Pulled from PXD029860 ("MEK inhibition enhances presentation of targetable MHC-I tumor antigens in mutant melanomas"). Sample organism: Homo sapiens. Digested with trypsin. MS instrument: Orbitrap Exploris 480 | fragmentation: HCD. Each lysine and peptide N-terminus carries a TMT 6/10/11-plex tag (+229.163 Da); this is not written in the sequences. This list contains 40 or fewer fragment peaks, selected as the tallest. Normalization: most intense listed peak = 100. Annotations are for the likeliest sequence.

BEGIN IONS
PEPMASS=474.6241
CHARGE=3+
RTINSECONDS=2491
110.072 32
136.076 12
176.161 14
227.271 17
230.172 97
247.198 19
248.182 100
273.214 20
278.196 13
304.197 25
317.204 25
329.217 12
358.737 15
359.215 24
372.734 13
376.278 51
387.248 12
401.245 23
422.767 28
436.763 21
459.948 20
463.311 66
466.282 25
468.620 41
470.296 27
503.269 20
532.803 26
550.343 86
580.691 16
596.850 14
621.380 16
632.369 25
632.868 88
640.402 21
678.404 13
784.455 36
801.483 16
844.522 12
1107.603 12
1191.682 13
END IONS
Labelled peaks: 376.28 [y1 +K] | 463.31 [y2 +S] | 550.34 [y3 +S] | 621.38 [y4 +A] | 678.40 [y5 +G] | 329.22 [b4++] | 372.73 [b5++ +S] | 801.48 [b6 +G] | 401.25 [b6++] | 436.76 [b7++ +A] | 470.30 [b2-NH3] | 640.40 [b4-NH3] | 784.46 [b6-NH3] | 468.62 [precursor-H2O+++] | 230.17 [cleaved tag]
Candidate peptides: {"RTIGSGASSK": 0.99}
Mods: only the fixed ones
Chemical formula: C54[13C]8H110N16[15N]2O19
Precursor error: +7.1 ppm
From protein: E3 ubiquitin-protein ligase TRIP12 (TRIP12, Q14669)
Location: 429-438
Organism: Homo sapiens
Measured neutral mass: 1420.850 Da